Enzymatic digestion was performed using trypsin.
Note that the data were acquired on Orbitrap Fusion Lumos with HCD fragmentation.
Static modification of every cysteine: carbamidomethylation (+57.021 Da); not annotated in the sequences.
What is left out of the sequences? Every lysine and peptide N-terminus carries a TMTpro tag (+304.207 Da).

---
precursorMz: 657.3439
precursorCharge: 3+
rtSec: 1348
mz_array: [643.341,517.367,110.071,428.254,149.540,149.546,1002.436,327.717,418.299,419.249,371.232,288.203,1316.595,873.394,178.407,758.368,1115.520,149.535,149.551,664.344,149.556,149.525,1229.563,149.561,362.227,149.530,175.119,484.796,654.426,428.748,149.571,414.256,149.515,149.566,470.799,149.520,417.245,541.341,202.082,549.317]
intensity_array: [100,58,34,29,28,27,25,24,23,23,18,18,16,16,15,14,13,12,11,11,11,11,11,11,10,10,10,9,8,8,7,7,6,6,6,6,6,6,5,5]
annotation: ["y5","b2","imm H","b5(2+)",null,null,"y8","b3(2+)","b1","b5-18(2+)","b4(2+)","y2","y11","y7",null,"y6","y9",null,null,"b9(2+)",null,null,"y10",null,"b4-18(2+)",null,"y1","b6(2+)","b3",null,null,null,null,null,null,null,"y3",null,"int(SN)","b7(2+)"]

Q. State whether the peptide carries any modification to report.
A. None to report.

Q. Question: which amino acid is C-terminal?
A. Arginine, symbol R.

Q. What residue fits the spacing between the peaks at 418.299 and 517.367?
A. gap=99.068; residue=valine (V); residue mass=99.068

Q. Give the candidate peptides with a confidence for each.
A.
1. LVHSNLEDDPEEIR [0.99]

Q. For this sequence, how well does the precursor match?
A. The calculated m/z is 657.3432, so the error is +1.1 ppm.